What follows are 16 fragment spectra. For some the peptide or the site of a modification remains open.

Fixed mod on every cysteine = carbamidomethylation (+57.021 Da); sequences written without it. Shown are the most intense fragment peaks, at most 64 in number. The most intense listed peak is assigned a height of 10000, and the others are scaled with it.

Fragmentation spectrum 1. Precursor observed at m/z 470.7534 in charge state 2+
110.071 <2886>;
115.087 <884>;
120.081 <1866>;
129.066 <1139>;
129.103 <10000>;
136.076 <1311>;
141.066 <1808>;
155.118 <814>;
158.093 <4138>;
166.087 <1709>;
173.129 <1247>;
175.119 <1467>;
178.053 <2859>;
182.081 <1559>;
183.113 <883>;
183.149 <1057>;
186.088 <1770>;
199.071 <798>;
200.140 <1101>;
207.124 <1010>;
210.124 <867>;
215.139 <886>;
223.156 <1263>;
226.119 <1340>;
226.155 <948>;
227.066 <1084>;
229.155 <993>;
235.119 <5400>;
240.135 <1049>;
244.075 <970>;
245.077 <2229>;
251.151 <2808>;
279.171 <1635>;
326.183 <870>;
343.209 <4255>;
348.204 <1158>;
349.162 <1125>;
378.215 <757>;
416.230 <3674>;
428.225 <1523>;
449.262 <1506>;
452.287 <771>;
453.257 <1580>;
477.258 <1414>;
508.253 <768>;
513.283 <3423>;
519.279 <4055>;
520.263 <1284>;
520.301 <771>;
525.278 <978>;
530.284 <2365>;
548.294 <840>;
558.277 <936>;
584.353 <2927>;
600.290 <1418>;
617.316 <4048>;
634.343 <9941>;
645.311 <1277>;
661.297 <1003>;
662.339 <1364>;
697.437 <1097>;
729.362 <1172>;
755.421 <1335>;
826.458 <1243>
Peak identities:
166.09  y1
279.17  y2
416.23  y3
513.28  y4
755.42  y6
378.22  y6^2
826.46  y7
186.09  b2
428.23  b4
525.28  b5
662.34  b6
508.25  b5-NH3
645.31  b6-NH3
158.09  a2
634.34  a6
348.20  int PHL
349.16  int NPH
477.26  int KNPH
110.07  imm H
120.08  imm F
Interpretation: NAKNPHLF
Probability correct: 99%
PTMs: none
Chemical formula: C43H65N13O11
Matched intensity: 36%

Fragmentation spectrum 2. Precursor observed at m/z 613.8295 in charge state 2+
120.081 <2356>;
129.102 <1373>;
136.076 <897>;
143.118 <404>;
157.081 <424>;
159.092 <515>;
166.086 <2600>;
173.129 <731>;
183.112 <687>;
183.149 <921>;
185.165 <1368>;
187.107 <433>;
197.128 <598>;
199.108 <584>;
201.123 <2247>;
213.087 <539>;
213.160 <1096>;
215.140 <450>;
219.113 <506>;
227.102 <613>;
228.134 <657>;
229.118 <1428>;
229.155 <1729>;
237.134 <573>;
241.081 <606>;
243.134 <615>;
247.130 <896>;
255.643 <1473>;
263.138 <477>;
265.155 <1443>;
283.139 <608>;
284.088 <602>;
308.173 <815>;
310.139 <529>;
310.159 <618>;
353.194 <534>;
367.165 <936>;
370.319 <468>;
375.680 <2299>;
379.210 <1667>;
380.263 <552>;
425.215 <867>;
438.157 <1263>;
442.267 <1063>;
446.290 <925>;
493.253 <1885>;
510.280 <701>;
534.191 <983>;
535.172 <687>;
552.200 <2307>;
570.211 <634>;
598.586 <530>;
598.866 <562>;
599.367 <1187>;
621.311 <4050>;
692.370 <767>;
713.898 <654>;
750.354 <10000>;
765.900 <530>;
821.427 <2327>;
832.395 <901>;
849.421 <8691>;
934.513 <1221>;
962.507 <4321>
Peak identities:
166.09  y1
265.16  y2
308.17  b3
379.21  b4
493.25  b5
247.13  b5^2
621.31  b6
750.35  b7
375.68  b7^2
849.42  b8
425.22  b8^2
962.51  b9
367.17  b7-NH3^2
832.40  b8-NH3
821.43  a8
934.51  a9
185.17  int VL-CO
201.12  int EV-CO
213.16  int VL
229.12  int EV
120.08  imm F
Interpretation: HGLANQEVLVF
Probability correct: 99%
PTMs: none
Chemical formula: C56H87N15O16
Matched intensity: 62%

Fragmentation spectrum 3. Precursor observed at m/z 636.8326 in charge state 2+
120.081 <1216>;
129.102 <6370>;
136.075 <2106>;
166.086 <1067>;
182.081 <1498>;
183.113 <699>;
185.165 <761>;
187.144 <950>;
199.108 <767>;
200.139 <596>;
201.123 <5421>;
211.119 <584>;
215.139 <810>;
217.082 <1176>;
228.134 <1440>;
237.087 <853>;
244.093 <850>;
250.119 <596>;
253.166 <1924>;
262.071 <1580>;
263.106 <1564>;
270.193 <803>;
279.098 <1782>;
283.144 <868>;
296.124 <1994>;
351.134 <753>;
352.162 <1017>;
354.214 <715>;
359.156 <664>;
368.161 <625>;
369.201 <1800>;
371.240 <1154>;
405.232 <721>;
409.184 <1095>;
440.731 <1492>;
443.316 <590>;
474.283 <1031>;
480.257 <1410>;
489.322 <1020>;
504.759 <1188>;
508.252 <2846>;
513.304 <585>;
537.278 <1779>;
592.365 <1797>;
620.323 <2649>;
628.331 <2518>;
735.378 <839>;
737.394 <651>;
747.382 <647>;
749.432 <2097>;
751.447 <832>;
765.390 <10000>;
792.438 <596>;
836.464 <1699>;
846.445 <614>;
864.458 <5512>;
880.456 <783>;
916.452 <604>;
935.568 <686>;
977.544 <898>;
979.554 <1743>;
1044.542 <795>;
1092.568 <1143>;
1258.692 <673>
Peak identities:
182.08  y1
296.12  y2
916.45  y8
1044.54  y9
513.30  b5
628.33  b6
765.39  b7
864.46  b8
977.54  b9
279.10  y2-NH3
747.38  b7-H2O
846.45  b8-H2O
201.12  a2
737.39  a7
836.46  a8
352.16  int VDH
409.18  int GVDH
136.08  imm Y
Interpretation: DIKGVDHVINY
Probability correct: 99%
PTMs: none
Chemical formula: C57H89N15O18
Matched intensity: 41%

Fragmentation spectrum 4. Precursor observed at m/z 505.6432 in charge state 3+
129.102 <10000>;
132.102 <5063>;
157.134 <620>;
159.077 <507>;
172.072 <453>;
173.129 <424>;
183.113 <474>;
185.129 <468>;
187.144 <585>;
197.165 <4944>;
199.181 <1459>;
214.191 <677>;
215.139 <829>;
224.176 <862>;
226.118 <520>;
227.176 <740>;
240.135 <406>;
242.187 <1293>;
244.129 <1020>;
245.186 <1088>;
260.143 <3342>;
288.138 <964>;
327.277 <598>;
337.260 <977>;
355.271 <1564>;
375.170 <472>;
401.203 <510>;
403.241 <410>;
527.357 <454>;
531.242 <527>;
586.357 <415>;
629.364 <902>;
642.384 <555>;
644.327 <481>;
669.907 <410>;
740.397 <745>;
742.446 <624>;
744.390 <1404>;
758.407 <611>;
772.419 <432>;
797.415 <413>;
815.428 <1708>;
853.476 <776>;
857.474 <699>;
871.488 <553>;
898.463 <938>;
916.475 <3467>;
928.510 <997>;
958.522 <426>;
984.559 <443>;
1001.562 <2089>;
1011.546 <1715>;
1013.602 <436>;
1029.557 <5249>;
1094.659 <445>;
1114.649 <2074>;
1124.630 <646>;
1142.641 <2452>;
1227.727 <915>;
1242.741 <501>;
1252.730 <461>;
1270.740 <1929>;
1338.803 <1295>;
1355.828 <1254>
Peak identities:
132.10  y1
245.19  y2
242.19  b2
355.27  b3
527.36  b5
642.38  b6
1013.60  b9
1270.74  b12
227.18  y2-H2O
1142.64  y11-H2O
224.18  b2-H2O
337.26  b3-H2O
1094.66  b10-H2O
1252.73  b12-H2O
214.19  a2
327.28  a3
1242.74  a12
401.20  int ITAD
Interpretation: KIITADKDKVSAIL
Probability correct: 99%
PTMs: none
Chemical formula: C68H123N17O21
Matched intensity: 26%

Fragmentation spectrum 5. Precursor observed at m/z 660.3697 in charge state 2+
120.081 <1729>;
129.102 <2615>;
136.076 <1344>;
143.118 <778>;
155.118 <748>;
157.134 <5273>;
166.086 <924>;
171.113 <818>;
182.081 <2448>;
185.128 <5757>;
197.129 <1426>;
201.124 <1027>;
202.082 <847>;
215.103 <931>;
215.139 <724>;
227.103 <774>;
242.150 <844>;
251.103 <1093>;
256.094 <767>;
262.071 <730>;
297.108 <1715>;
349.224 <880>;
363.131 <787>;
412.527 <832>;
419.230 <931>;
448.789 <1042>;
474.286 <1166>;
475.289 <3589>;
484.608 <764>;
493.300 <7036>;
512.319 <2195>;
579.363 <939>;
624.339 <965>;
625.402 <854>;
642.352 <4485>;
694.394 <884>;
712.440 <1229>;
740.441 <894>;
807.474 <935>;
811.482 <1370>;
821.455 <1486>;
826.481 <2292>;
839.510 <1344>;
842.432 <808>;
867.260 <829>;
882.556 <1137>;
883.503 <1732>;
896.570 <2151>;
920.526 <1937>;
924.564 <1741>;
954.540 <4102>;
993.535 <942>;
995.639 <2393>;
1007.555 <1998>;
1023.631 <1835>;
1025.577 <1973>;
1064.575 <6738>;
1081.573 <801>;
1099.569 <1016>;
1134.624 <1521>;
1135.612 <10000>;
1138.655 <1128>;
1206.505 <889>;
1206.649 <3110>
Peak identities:
182.08  y1
297.11  y2
821.46  y7
920.53  y8
1007.56  y9
1064.58  y10
1135.61  y11
1206.65  y12
185.13  b2
811.48  b9
924.56  b10
1023.63  b11
512.32  b11^2
1138.66  b12
157.13  a2
896.57  a10
995.64  a11
143.12  int GI-CO
171.11  int GI
215.10  int VD
136.08  imm Y
Interpretation: LAAGSVVRGIVDY
Probability correct: 99%
PTMs: none
Chemical formula: C59H98N16O18
Matched intensity: 48%

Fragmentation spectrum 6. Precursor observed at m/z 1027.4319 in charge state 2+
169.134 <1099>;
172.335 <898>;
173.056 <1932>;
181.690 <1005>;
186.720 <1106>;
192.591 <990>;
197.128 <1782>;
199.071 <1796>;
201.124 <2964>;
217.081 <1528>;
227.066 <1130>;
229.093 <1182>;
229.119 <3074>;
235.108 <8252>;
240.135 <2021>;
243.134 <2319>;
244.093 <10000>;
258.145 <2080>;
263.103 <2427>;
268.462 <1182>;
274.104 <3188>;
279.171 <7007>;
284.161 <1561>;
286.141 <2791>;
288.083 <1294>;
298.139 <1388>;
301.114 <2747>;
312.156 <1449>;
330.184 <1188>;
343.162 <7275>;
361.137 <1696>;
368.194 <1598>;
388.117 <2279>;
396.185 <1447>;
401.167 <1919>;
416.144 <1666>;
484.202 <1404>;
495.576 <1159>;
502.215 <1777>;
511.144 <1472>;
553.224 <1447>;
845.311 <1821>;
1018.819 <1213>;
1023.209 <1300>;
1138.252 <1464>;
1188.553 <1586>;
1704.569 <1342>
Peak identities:
279.17  y2
173.06  b2
286.14  b3
343.16  b4
396.19  b5-H2O
258.15  a3
229.09  int NGG
244.09  int AGD
274.10  int TGD
288.08  int GDD
301.11  int GAGD
361.14  int STGD
401.17  int GDLD
Interpretation: DGIGAGDDGSNNGGSTGDLDFL
Probability correct: 60%
Lower-ranked matches: none of these, probability 40%

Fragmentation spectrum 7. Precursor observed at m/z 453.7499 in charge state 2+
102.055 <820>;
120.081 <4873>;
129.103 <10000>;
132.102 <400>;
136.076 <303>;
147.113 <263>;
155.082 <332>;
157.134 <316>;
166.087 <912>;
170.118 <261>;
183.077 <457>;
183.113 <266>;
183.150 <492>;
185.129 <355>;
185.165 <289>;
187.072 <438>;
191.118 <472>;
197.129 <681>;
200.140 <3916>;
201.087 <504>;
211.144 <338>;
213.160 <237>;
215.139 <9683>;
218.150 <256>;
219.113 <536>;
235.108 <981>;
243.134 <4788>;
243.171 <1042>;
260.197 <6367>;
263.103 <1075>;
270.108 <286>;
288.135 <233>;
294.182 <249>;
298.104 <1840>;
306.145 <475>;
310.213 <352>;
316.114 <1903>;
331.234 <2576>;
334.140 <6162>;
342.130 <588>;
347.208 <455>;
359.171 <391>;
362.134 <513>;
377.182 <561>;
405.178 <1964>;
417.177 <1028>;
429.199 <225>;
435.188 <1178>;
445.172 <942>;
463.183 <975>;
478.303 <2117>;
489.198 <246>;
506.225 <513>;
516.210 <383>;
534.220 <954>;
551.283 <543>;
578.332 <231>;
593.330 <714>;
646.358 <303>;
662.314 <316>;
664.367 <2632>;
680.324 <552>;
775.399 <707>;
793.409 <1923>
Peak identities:
132.10  y1
260.20  y2
331.23  y3
478.30  y4
593.33  y5
664.37  y6
793.41  y7
243.13  b2
429.20  b4
775.40  b7
243.17  y2-NH3
646.36  y6-H2O
215.14  a2
183.08  int EA-H2O
187.07  int AD
191.12  int FA-CO
200.14  int AK
201.09  int EA
219.11  int FA
235.11  int DF-CO
263.10  int DF
298.10  int EAD-H2O
316.11  int EAD
334.14  int ADF
347.21  int FAK
405.18  int ADFA
463.18  int EADF
102.06  imm E
120.08  imm F
Interpretation: IEADFAKL
Probability correct: 99%
PTMs: none
Chemical formula: C42H67N9O13
Matched intensity: 70%

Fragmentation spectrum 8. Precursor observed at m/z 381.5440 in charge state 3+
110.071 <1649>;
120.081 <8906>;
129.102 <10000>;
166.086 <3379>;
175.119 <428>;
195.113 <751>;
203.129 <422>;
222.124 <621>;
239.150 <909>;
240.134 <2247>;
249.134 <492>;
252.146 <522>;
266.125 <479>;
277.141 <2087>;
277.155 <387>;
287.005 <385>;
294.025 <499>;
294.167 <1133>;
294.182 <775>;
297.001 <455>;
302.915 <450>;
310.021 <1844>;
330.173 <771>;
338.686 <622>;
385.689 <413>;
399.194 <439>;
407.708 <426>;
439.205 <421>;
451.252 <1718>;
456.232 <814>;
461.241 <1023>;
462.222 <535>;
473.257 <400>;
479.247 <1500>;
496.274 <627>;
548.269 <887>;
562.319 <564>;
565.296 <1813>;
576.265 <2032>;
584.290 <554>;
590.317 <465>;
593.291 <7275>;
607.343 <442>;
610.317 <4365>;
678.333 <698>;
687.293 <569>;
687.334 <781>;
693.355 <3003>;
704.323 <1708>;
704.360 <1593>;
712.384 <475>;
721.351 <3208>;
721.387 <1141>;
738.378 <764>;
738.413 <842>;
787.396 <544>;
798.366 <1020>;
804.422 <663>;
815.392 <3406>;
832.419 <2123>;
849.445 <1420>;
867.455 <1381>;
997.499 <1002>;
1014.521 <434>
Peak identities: nothing assigned
Interpretation: no peptide assigned

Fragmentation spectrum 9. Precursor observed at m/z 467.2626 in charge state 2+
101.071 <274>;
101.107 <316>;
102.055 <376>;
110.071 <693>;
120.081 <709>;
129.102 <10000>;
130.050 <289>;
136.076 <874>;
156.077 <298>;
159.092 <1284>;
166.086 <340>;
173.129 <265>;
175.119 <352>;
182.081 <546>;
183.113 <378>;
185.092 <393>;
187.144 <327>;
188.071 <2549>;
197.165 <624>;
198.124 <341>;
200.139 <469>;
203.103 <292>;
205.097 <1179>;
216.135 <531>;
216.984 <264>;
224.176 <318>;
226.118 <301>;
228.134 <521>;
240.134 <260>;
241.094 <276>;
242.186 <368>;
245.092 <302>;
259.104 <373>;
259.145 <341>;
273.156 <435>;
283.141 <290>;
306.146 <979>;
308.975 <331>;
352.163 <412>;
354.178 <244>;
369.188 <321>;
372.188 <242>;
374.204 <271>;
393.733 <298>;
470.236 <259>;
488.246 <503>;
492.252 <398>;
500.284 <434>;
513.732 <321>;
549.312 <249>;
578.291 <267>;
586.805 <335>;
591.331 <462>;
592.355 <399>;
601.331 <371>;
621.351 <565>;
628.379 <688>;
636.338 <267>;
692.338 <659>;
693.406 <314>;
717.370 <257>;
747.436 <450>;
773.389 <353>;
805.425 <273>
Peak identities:
205.10  y1
306.15  y2
578.29  y5
692.34  y6
805.43  y7
242.19  b2
500.28  b5
628.38  b6
224.18  b2-H2O
198.12  b4-H2O^2
101.11  a1
159.09  imm W
Interpretation: KLNGSKTW
Probability correct: 99%
PTMs: none
Chemical formula: C42H68N12O12
Matched intensity: 18%

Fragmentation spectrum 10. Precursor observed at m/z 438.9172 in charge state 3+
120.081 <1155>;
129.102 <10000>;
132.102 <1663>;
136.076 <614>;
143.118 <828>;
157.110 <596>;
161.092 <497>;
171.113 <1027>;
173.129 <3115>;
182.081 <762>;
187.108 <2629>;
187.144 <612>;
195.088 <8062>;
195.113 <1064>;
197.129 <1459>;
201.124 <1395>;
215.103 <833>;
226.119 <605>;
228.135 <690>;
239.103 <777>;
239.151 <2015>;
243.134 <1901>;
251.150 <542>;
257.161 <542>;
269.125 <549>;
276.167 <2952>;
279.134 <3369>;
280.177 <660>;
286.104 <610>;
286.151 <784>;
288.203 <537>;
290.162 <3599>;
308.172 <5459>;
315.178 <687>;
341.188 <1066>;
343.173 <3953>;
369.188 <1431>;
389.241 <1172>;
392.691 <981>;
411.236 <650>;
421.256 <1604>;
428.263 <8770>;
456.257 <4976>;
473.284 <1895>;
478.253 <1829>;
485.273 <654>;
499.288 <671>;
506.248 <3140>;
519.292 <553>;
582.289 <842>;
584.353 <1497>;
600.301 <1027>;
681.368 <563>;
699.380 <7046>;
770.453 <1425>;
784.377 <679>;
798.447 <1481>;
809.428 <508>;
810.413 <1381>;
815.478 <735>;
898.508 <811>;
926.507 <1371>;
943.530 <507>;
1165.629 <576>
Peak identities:
132.10  y1
389.24  y3
286.15  b2
343.17  b3
456.26  b4
584.35  b5
699.38  b6
798.45  b7
926.51  b8
243.13  y2-H2O
499.29  y4-H2O
269.13  b2-NH3
681.37  b6-H2O
341.19  b6-H2O^2
519.29  b9-NH3^2
1165.63  b10-H2O
315.18  a3
428.26  a4
770.45  a7
898.51  a8
485.27  int VQKE
Interpretation: REGIKDVQKEL
Probability correct: 99%
PTMs: none
Chemical formula: C56H99N17O19
Matched intensity: 36%

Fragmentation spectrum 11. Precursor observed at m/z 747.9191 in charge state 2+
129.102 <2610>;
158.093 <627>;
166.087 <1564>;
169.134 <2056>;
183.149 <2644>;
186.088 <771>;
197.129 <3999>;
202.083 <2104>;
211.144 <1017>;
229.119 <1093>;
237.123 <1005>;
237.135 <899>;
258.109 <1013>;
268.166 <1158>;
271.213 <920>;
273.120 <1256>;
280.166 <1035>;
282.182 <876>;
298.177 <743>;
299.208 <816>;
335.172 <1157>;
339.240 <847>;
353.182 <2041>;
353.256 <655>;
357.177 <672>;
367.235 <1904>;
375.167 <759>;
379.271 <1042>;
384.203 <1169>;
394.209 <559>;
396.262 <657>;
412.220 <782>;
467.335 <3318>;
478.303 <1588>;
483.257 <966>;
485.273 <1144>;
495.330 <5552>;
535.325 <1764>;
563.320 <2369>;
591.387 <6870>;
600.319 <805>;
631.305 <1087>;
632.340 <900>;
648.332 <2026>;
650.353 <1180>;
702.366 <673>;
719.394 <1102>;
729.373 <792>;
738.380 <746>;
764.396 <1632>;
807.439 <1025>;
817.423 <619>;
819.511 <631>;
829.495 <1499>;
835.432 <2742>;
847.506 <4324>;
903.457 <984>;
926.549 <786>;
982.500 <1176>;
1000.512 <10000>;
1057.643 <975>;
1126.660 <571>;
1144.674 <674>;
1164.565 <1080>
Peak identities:
166.09  y1
237.12  y2
648.33  y6
903.46  y9
1000.51  y10
396.26  b4
495.33  b5
847.51  b9
1057.64  b11
1144.67  b12
631.31  y6-NH3
982.50  y10-H2O
280.17  b3-NH3
478.30  b5-NH3
829.50  b9-H2O
926.55  b10-H2O
1126.66  b12-H2O
467.34  a5
819.51  a9
268.17  int APV
273.12  int SNA
298.18  int PIS
353.18  int PPGT
367.24  int APVV
412.22  int PISN
483.26  int PISNA
563.32  int PPGTPI
Interpretation: KAPVVPPGTPISNAF
Probability correct: 99%
PTMs: none
Chemical formula: C70H111N17O19
Matched intensity: 50%

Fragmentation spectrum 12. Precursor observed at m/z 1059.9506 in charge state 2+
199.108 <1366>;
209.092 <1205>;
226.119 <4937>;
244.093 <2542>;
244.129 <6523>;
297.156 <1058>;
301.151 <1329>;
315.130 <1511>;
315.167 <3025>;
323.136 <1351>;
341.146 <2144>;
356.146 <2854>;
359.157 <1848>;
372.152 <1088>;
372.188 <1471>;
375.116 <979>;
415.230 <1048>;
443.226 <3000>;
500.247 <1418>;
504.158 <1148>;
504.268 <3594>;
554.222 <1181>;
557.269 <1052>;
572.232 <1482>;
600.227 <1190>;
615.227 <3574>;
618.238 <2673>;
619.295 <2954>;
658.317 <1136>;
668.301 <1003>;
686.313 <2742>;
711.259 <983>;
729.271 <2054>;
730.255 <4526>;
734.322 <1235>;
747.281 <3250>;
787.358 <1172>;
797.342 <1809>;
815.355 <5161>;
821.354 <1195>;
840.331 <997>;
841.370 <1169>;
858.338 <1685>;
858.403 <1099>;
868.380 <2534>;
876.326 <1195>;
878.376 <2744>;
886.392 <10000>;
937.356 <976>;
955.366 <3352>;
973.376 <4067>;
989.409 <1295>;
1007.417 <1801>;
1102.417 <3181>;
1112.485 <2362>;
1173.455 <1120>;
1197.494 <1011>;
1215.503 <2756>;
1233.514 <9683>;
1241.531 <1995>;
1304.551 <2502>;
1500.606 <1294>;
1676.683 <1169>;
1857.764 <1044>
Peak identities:
504.27  y4
619.30  y5
734.32  y6
821.35  y7
878.38  y8
1007.42  y9
1233.51  y11
1304.55  y12
1676.68  y16
244.13  b2
315.17  b3
372.19  b4
443.23  b5
500.25  b6
557.27  b7
686.31  b8
815.36  b9
886.39  b10
1112.49  b12
1241.53  b13
1500.61  b16
989.41  y9-H2O
1215.50  y11-H2O
1857.76  y19-H2O
226.12  b2-H2O
297.16  b3-H2O
668.30  b8-H2O
797.34  b9-H2O
868.38  b10-H2O
415.23  a5
658.32  a8
787.36  a9
858.40  a10
244.09  int DAG
315.13  int DAGA
356.15  int PEE
359.16  int DDK
375.12  int GSDD
615.23  int PEEGSD
Interpretation: KDAGAGGEEAPEEGSDDKDEL
Probability correct: 95%
PTMs: none
Chemical formula: C84H131N23O41
Matched intensity: 69%

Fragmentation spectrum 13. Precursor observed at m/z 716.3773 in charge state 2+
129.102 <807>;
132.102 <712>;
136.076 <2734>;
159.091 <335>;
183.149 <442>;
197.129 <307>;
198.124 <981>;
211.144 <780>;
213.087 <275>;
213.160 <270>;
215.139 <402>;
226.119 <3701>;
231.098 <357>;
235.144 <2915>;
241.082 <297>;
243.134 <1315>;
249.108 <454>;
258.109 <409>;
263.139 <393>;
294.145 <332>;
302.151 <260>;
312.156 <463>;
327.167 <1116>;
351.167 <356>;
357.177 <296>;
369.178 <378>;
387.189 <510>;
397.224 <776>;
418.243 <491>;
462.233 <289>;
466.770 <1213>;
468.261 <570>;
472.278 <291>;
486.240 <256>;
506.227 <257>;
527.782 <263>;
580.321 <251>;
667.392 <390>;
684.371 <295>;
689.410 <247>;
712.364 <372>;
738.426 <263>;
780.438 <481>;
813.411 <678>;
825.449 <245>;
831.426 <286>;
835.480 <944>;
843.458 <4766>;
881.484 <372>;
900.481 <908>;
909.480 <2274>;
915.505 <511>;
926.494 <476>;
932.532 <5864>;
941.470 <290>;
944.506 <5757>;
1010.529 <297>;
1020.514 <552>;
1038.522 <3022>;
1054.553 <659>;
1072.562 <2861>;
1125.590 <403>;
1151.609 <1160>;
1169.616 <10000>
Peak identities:
132.10  y1
843.46  y7
944.51  y8
1072.56  y9
1169.62  y10
263.14  b2
243.13  y2-H2O
825.45  y7-H2O
926.49  y8-H2O
1054.55  y9-H2O
527.78  y9-H2O^2
1151.61  y10-H2O
235.14  a2
198.12  int PQ-CO
226.12  int PQ
327.17  int PQT
580.32  int PQTPR
712.36  int PRTVEE
136.08  imm Y
Interpretation: VYPQTPRTVEEL
Probability correct: 90%
PTMs: none
Chemical formula: C64H102N16O21
Matched intensity: 58%

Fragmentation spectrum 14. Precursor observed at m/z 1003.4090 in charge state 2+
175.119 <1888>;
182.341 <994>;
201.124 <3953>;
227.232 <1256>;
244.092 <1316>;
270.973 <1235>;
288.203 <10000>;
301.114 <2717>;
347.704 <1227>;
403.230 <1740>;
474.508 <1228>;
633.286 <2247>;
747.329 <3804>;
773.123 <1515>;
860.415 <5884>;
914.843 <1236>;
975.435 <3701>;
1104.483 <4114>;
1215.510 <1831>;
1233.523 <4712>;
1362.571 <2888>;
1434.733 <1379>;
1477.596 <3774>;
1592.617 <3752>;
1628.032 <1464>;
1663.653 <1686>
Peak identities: nothing assigned
Interpretation: unknown

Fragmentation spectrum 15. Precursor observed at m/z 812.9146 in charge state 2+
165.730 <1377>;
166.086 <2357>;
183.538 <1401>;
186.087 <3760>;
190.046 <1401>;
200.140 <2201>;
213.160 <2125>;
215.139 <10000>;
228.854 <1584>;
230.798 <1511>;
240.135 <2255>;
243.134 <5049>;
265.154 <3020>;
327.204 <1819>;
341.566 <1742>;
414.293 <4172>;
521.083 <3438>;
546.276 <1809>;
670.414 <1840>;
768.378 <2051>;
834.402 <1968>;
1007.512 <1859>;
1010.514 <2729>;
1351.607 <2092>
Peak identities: nothing assigned
Interpretation: no reliable match

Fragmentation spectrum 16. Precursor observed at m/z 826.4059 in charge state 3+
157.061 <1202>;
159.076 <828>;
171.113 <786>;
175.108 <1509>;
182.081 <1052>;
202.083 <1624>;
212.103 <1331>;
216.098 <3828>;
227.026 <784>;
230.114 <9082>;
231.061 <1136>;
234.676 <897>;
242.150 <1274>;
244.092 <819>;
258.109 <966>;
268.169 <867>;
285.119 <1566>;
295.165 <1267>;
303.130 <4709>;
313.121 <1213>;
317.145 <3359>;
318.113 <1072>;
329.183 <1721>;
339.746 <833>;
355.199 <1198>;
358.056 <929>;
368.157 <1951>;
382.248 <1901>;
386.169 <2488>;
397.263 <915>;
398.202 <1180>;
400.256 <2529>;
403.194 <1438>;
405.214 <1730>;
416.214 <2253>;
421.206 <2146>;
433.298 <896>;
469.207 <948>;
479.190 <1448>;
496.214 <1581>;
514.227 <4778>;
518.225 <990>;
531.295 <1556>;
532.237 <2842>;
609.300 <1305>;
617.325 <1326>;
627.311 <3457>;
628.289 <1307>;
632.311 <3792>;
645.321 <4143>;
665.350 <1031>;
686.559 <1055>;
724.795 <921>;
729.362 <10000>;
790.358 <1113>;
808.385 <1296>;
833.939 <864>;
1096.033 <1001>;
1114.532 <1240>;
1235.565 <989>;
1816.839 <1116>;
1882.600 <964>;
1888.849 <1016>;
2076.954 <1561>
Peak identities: nothing assigned
Interpretation: not identified

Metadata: This sample is of Caenorhabditis elegans origin. Digest: chymotrypsin.